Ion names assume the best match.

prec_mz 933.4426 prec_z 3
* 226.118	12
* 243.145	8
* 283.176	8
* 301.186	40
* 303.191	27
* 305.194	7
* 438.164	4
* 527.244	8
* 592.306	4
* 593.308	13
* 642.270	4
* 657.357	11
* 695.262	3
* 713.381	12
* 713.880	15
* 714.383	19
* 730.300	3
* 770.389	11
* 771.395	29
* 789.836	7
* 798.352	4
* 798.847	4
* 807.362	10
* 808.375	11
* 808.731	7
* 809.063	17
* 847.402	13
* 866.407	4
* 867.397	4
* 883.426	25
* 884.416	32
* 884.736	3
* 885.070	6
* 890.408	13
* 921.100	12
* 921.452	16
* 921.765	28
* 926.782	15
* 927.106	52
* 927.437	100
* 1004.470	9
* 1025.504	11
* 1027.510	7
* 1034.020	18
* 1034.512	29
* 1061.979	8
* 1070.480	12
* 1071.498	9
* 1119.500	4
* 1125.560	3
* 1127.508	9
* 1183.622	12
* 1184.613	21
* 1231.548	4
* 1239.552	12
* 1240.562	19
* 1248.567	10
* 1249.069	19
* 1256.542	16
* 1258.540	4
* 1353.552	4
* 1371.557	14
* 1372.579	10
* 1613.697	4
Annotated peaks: y3 +PGK (301.186), y6 +NNK (657.357), y11 (1183.622), y11(2+) (592.306), y13(2+) +NK (713.381), y19(2+) (1034.020), b6 (730.300), b11 (1256.542), b12 +N[Deamidated] (1371.557), b14 +NK (1613.697), b14(2+) (807.362), b19(2+) (1070.480), b20(2+) +N (1127.508), b22(2+) +NK (1248.567), y3-H2O (283.176), y8-H2O (883.426), y8-NH3 (884.416), y19-NH3(2+) (1025.504), b12-H2O (1353.552), b14-H2O(2+) (798.352), b14-NH3(2+) (798.847), b19-NH3(2+) (1061.979), b22-H2O(2+) (1239.552), precursor-H2O(3+) (926.782), precursor-NH3(3+) (927.106), internal PGKED (527.244), internal PGKEDN[Deamidated] (642.270), y13(2+)+i (713.880), y13(2+)+2i (714.383), precursor-NH3(3+)+i (927.437), y19(2+)+i (1034.512), b22(2+)+i (1249.069)
Best candidate: EEDNNKPGKEDN[Deamidated]NKPGKEDNNKPGK as its M+2 isotope - likely
Observed mass: 2797.306 Da (M+2 peak)

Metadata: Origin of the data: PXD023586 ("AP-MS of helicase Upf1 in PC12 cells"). Sample conditions: organism: Rattus norvegicus; strain: PC12; material: cells; treatment: none (naive); extract: immunoprecipitate, on-bead tryptic digest; mixed pair: Upf1 IP (heavy 18O) and IgG control IP (light 16O). The digesting enzyme was trypsin. For these measurements the instrument was Q Exactive and fragmentation was done by HCD.